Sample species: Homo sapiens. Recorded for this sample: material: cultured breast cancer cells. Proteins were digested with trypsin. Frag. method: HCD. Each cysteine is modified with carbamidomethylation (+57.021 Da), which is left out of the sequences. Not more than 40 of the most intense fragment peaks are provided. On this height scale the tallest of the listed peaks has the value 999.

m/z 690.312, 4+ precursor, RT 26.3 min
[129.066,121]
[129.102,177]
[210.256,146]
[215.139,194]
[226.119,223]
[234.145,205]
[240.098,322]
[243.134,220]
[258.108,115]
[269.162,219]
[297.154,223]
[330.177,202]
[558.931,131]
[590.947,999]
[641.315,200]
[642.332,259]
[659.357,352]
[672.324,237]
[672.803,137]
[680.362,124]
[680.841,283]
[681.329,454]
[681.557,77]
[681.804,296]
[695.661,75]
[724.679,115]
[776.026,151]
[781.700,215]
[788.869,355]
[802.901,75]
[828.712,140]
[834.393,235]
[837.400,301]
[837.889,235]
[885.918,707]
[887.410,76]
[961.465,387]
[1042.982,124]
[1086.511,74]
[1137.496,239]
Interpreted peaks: 961.465: y19²⁺ | 659.357: y6 | 240.098: b2-H2O | 642.332: y6-NH3 | 834.393: y25³⁺ | 781.700: y23³⁺ | 234.145: y2 | 330.177: y6²⁺ | 641.315: y19³⁺ | 129.102: y1-H2O | 1042.982: y20²⁺ | 258.108: b2 | 724.679: y21³⁺ | 695.661: y20³⁺ | 802.901: y16²⁺ | 1086.511: y21²⁺
Proposed sequence: EQGTGNSYTDTSGPKETSSATPGRDSK, probable, 90%
Modified residues: none | Formula: C110H176N34O49 | Explained intensity: 33% | Species: Homo sapiens | Order not fixed by the main ion series: E1-Q2, G3-T4, G5-N6, T9-T11, S12-T21, P22-D25, S26-K27